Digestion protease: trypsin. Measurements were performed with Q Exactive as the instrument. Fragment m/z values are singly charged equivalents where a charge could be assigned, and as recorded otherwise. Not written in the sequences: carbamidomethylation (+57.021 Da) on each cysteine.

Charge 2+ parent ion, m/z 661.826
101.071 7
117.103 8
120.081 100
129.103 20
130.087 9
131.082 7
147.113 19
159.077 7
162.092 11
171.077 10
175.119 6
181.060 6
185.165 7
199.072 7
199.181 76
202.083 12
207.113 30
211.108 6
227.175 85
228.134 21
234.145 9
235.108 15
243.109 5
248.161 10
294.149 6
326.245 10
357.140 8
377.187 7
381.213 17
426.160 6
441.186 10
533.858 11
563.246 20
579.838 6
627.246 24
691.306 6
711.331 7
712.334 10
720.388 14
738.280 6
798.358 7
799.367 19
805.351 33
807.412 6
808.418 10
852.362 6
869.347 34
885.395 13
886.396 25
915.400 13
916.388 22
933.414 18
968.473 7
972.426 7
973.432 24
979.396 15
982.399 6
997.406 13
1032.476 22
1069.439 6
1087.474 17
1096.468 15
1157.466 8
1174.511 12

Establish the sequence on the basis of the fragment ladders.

The precursor is at m/z 661.826, its charge is 2+, and its neutral mass is 1321.637 Da.

y-ion ladder, read starting at the C-terminus, from H2O plus a proton (19.018):
y1 147.113: +128.095 = K
y2 294.149: +147.036 = M(+15.99)
y3 441.186: +147.037 = M(+15.99)
y ion 627.246: +186.060 = a gap that could be W, or A + D, or E + G
y ion 869.347: +242.101 = a gap that could be N + Q
y ion 997.406: +128.059 = Q
y ion 1096.468: +99.062 = V
Taking the last y ion from MH+ leaves 226.18 = perhaps L/I + L/I

b series, N-terminal residue first, counted from a proton (1.007):
b2 227.175: +226.168 = perhaps L/I + L/I
b3 326.245: +99.070 = V

These singly charged ions give only part of the sequence: [gap 226.168]VQ[gap 242.101][gap 186.060]M[+15.9949]M[+15.9949]K.

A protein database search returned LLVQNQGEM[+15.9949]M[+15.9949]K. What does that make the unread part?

226.168 = LL (calculated 226.168)
242.101 = NQ (calculated 242.102)
186.060 = GE (calculated 186.064)
Its calculated mass is 1321.637 Da, and the precursor gives 1321.637.

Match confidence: 0.99
What each peak is:
101.071,imm Q
129.103,y1-H2O
130.087,y1-NH3
147.113,y1
199.181,a2
227.175,b2
294.149,y2
326.245,b3
377.187,y3-CH4SO
441.186,y3
563.246,y5-CH4SO
627.246,y5
691.306,y6-CH4SO
738.280,y6-NH3
805.351,y7-CH4SO
869.347,y7
933.414,y8-CH4SO
979.396,y8-H2O
997.406,y8
1032.476,y9-CH4SO
1096.468,y9